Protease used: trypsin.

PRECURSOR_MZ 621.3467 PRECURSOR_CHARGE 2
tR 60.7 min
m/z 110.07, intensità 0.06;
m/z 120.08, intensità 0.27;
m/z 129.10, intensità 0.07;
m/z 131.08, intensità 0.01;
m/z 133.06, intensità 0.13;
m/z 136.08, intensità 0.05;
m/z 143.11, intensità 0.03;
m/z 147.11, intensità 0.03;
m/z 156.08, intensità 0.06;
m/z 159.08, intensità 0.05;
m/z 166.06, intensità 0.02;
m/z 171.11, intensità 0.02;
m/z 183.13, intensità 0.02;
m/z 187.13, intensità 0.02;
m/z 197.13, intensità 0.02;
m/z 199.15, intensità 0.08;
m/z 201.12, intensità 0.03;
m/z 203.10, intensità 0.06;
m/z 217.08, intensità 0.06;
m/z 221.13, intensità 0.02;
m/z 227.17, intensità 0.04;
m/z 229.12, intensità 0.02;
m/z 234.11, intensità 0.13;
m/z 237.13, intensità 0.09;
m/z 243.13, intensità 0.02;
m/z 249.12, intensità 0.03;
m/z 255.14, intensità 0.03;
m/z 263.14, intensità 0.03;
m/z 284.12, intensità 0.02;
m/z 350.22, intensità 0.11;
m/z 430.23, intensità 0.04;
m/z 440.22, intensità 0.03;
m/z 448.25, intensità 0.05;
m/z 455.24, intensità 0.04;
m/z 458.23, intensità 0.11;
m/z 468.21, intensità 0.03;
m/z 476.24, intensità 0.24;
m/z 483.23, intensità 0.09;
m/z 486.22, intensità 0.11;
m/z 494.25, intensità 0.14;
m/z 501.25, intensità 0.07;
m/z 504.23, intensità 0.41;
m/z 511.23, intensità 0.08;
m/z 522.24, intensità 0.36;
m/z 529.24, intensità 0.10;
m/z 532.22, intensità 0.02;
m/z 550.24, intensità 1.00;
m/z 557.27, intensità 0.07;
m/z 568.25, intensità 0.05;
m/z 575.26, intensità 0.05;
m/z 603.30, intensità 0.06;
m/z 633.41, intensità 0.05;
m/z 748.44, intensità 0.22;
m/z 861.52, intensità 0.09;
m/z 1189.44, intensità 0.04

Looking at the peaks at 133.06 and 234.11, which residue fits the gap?
The residue mass of threonine (T) is 101.05, which matches the gap of 101.05.

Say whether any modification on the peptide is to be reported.
No modifications to list.

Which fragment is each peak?
120.08 [Imm-F]; 748.44 [b7]; 133.06 [y1]; 234.11 [y2]; 350.22 [b3]; 861.52 [b8]; 237.13 [b2]; 217.08 [y2-NH3]; 110.07 [Imm-H]; 633.41 [b6]

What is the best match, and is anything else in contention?
VHLVAIDIFTN
Confidence in the match: 0.99
Runners-up: nothing close

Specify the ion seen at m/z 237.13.
The signal at m/z 237.13 is annotated b2: the first 2 residues (VH), charge 1+.

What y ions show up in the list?
y1 and y2.

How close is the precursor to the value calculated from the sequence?
A theoretical m/z of 621.3481 puts the error at -2.2 ppm.